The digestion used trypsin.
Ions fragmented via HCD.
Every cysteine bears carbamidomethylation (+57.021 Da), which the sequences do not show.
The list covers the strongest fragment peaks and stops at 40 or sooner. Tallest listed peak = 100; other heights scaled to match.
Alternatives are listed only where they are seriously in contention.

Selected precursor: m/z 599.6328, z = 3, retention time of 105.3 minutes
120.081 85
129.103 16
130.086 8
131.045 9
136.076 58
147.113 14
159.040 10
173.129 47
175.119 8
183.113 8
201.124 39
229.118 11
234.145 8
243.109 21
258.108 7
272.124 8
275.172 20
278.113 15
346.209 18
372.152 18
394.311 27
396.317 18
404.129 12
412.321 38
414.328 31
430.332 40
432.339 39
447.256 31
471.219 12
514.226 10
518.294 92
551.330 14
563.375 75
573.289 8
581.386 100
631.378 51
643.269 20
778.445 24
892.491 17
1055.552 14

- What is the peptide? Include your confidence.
  1. (carb)-DINQEVYNFLATAGAK [99%]

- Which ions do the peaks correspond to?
  147.11 → y1
275.17 → y3
346.21 → y4
447.26 → y5
518.29 → y6
631.38 → y7
778.45 → y8
892.49 → y9
1055.55 → y10
159.04 → b1
272.12 → b2
514.23 → b4
643.27 → b5
129.10 → y1-H2O
130.09 → y1-NH3
201.12 → y2-NH3
131.05 → a1
229.12 → int(EV)
243.11 → int(NQ)
258.11 → int(QE)
278.11 → int(YN)
372.15 → int(NQE)
471.22 → int(NQEV)
120.08 → immonium F
136.08 → immonium Y

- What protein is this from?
  Aconitate hydratase, mitochondrial (ACO2, Q99798), residues 145 to 160.